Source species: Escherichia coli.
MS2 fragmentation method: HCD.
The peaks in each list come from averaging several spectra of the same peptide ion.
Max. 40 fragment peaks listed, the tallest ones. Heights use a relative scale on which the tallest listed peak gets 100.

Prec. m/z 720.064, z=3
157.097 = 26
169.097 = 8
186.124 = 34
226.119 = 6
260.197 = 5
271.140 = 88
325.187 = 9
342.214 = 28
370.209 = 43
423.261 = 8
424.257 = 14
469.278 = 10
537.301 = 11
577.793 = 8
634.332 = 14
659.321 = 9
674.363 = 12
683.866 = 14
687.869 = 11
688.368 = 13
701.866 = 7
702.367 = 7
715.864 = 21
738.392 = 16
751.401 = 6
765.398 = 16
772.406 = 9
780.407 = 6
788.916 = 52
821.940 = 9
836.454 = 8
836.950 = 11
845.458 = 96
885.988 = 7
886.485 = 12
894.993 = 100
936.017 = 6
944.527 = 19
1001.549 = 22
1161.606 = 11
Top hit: GVNVVLTTGRPYAGVHNYLK, 99%
Molecular formula: C98H156N28O27
Share of listed intensity explained: 76%
From protein: Sugar phosphatase YidA (yidA, P0A8Y5)
Position in protein: 36-55
Species: Escherichia coli
Order taken from the database: G1-V2, G9-R10, P11-V15, L19-K20
Annotated peaks:
157.097 = 26 "b2"
169.097 = 8 "none"
186.124 = 34 "none"
226.119 = 6 "none"
260.197 = 5 "y2"
271.140 = 88 "b3"
325.187 = 9 "none"
342.214 = 28 "a4"
370.209 = 43 "b4"
423.261 = 8 "y3"
424.257 = 14 "none"
469.278 = 10 "b5"
537.301 = 11 "y4"
577.793 = 8 "none"
634.332 = 14 "none"
659.321 = 9 "none"
674.363 = 12 "y5"
683.866 = 14 "none"
687.869 = 11 "y12++"
688.368 = 13 "y12++ iso1"
701.866 = 7 "none"
702.367 = 7 "none"
715.864 = 21 "none"
738.392 = 16 "y13++"
751.401 = 6 "none"
765.398 = 16 "none"
772.406 = 9 "none"
780.407 = 6 "y14-NH3++"
788.916 = 52 "y14++"
821.940 = 9 "none"
836.454 = 8 "y15-H2O++"
836.950 = 11 "y15-NH3++"
845.458 = 96 "y15++"
885.988 = 7 "y16-H2O++"
886.485 = 12 "y16-NH3++"
894.993 = 100 "y16++"
936.017 = 6 "y17-NH3++"
944.527 = 19 "y17++"
1001.549 = 22 "y18++"
1161.606 = 11 "y10"